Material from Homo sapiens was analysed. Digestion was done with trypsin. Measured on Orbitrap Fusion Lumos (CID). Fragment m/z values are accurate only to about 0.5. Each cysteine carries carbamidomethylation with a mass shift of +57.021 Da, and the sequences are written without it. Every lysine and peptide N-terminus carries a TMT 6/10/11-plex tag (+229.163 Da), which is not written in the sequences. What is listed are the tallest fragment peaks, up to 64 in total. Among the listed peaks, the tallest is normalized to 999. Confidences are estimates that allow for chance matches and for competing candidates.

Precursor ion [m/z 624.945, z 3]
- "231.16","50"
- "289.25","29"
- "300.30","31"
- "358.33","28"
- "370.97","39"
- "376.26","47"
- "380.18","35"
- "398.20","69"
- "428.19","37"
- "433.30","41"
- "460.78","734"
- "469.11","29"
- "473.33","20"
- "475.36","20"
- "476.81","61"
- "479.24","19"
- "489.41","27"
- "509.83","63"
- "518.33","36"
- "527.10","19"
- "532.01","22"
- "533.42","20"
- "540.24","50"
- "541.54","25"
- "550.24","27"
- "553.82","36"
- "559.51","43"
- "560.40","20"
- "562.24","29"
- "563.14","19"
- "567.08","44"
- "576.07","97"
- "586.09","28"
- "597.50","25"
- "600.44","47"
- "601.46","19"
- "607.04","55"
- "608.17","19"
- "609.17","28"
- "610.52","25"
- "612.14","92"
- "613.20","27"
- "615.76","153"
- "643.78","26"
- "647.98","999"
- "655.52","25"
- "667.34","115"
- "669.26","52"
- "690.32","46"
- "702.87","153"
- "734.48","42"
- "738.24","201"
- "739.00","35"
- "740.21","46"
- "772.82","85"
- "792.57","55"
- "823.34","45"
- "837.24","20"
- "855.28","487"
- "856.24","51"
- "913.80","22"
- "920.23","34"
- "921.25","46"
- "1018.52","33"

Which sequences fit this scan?
- YFEADPPGQVAAS(+79.97)PD (confidence 0.99)

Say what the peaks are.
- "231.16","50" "y2"
- "289.25","29" "unassigned"
- "300.30","31" "unassigned"
- "358.33","28" "unassigned"
- "370.97","39" "unassigned"
- "376.26","47" "unassigned"
- "380.18","35" "unassigned"
- "398.20","69" "unassigned"
- "428.19","37" "unassigned"
- "433.30","41" "unassigned"
- "460.78","734" "unassigned"
- "469.11","29" "y4"
- "473.33","20" "unassigned"
- "475.36","20" "unassigned"
- "476.81","61" "unassigned"
- "479.24","19" "unassigned"
- "489.41","27" "unassigned"
- "509.83","63" "unassigned"
- "518.33","36" "unassigned"
- "527.10","19" "unassigned"
- "532.01","22" "unassigned"
- "533.42","20" "unassigned"
- "540.24","50" "unassigned"
- "541.54","25" "unassigned"
- "550.24","27" "unassigned"
- "553.82","36" "unassigned"
- "559.51","43" "unassigned"
- "560.40","20" "unassigned"
- "562.24","29" "unassigned"
- "563.14","19" "unassigned"
- "567.08","44" "unassigned"
- "576.07","97" "unassigned"
- "586.09","28" "unassigned"
- "597.50","25" "unassigned"
- "600.44","47" "unassigned"
- "601.46","19" "unassigned"
- "607.04","55" "unassigned"
- "608.17","19" "unassigned"
- "609.17","28" "unassigned"
- "610.52","25" "unassigned"
- "612.14","92" "unassigned"
- "613.20","27" "unassigned"
- "615.76","153" "unassigned"
- "643.78","26" "unassigned"
- "647.98","999" "unassigned"
- "655.52","25" "unassigned"
- "667.34","115" "b10 2+"
- "669.26","52" "unassigned"
- "690.32","46" "unassigned"
- "702.87","153" "b11 2+"
- "734.48","42" "unassigned"
- "738.24","201" "b12 2+"
- "739.00","35" "unassigned"
- "740.21","46" "b4"
- "772.82","85" "b13-H3PO4 2+"
- "792.57","55" "unassigned"
- "823.34","45" "y9-H3PO4"
- "837.24","20" "unassigned"
- "855.28","487" "b5"
- "856.24","51" "b5 isotope"
- "913.80","22" "unassigned"
- "920.23","34" "unassigned"
- "921.25","46" "y9"
- "1018.52","33" "unassigned"

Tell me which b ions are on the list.
b4, b5, b10, b11 and b12.